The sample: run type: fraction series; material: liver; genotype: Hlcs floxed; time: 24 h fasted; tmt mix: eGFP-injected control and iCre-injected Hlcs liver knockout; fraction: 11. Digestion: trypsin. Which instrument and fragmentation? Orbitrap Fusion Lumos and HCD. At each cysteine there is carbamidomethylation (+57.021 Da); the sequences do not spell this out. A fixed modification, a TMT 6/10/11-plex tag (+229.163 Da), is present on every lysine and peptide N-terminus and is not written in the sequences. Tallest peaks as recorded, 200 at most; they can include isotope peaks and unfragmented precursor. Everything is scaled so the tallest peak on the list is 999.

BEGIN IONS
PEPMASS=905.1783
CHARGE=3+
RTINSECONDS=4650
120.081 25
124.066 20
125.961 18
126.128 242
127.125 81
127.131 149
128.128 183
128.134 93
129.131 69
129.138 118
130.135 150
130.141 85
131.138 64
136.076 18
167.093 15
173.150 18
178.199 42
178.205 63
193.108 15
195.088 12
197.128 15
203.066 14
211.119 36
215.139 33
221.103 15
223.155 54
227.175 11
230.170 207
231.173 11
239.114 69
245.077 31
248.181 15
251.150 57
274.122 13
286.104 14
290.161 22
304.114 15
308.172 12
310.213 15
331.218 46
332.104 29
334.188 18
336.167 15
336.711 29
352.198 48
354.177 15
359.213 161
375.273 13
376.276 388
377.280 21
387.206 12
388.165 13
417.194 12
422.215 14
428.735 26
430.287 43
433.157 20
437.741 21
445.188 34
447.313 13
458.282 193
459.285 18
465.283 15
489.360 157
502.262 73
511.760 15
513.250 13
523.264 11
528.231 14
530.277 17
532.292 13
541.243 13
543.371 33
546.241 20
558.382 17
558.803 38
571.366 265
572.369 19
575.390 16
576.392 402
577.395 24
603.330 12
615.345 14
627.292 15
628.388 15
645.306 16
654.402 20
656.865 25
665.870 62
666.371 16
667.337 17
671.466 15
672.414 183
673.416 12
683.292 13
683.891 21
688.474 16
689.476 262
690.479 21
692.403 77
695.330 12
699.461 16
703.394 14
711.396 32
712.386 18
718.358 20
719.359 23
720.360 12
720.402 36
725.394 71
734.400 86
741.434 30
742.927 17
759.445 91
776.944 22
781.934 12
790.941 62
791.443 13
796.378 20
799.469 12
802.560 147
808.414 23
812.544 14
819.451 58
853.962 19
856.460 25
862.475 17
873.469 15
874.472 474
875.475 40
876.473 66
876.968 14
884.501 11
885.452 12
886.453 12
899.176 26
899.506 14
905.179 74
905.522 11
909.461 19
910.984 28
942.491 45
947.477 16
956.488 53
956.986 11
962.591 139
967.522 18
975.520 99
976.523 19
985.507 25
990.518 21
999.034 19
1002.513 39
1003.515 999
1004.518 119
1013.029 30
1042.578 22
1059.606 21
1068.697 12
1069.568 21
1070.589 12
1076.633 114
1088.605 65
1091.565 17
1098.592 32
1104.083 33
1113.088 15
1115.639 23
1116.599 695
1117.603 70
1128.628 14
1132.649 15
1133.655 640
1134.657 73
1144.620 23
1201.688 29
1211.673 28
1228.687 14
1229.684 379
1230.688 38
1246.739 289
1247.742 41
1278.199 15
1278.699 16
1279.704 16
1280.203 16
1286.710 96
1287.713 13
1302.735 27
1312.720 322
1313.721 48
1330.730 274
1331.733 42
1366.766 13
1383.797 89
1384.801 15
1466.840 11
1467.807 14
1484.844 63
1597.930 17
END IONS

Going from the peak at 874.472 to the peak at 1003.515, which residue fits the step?
The gap comes to 129.043. The residue that fits is glutamate (E), residue mass 129.043.

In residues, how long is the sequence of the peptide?
20 amino acid residues.

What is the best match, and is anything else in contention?
EVITSDELLTHLGNCLLSIK
Probability: 99%

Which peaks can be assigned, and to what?
126.128 (reporter ion); 127.125 (reporter ion); 127.131 (reporter ion); 128.128 (reporter ion); 128.134 (reporter ion); 129.131 (reporter ion); 129.138 (reporter ion); 130.135 (reporter ion); 130.141 (reporter ion); 131.138 (reporter ion); 197.128 (int(IT-18)); 203.066 (int(SD)); 211.119 (int(TH-28)); 215.139 (int(IT)); 221.103 (int(TH-18)); 223.155 (int(HL-28)); 227.175 (int(LL)); 230.170 (cleaved tag); 231.173 (cleaved tag+i); 239.114 (int(TH)); 245.077 (int(DE)); 251.150 (int(HL)); 274.122 (int(CL)); 286.104 (int(TSD-18)); 304.114 (int(TSD)); 308.172 (int(HLG)); 331.218 (a1); 332.104 (int(GNC)); 334.188 (int(LTH-18)); 352.198 (int(LTH)); 359.213 (b1); 376.276 (y1); 377.280 (y1+i); 387.206 (int(CLL)); 388.165 (int(NCL)); 422.215 (int(HLGN)); 430.287 (a2); 433.157 (int(TSDE)); 445.188 (int(LGNC)); 458.282 (b2); 459.285 (b2+i); 465.283 (int(LLTH)); 489.360 (y2); 543.371 (a3); 558.382 (y3-18); 571.366 (b3); 572.369 (b3+i); 576.392 (y3); 577.395 (y3+i); 654.402 (b4-18); 671.466 (y4-18); 672.414 (b4); 673.416 (b4+i); 683.891 (y10-17^2); 689.476 (y4); 690.479 (y4+i); 692.403 (y10^2); 725.394 (b11-18^2); 734.400 (b11^2); 741.434 (b5-18); 742.927 (y11^2); 759.445 (b5); 781.934 (b12-18^2); 790.941 (b12^2); 791.443 (b12^2+i); 799.469 (y12^2); 802.560 (y5); 819.451 (b13^2); 856.460 (b6-18); 874.472 (b6); 875.475 (b6+i); 876.473 (b14^2); 876.968 (b14^2+i); 899.176 (parent-18^3); 899.506 (parent-18^3+i); 905.179 (parent^3); 947.477 (b15-18^2); 956.488 (b15^2); 956.986 (b15^2+i); 962.591 (y6); 975.520 (a7); 976.523 (a7+i); 985.507 (b7-18); 1003.515 (b7); 1004.518 (b7+i); 1013.029 (b16^2); 1059.606 (y7-17); 1069.568 (b17^2); 1076.633 (y7); 1088.605 (a8); 1098.592 (b8-18); 1104.083 (b18-18^2); 1113.088 (b18^2); 1115.639 (y8-18); 1116.599 (b8); 1117.603 (b8+i); 1128.628 (y18^2); 1133.655 (y8); 1134.657 (y8+i); 1201.688 (a9); 1211.673 (b9-18); 1229.684 (b9); 1230.688 (b9+i); 1246.739 (y9); 1247.742 (y9+i); 1302.735 (a10); 1312.720 (b10-18); 1313.721 (b10-18+i); 1330.730 (b10); 1331.733 (b10+i); 1366.766 (y10-17); 1383.797 (y10); 1384.801 (y10+i); 1466.840 (y11-18); 1484.844 (y11); 1597.930 (y12)

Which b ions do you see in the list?
b1, b2, b3, b4, b5, b6, b7, b8, b9, b10, b11, b12, b13, b14, b15, b16, b17 and b18.

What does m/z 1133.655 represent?
m/z 1133.655 is y8: the last 8 residues (GNCLLSIK), charge 1+.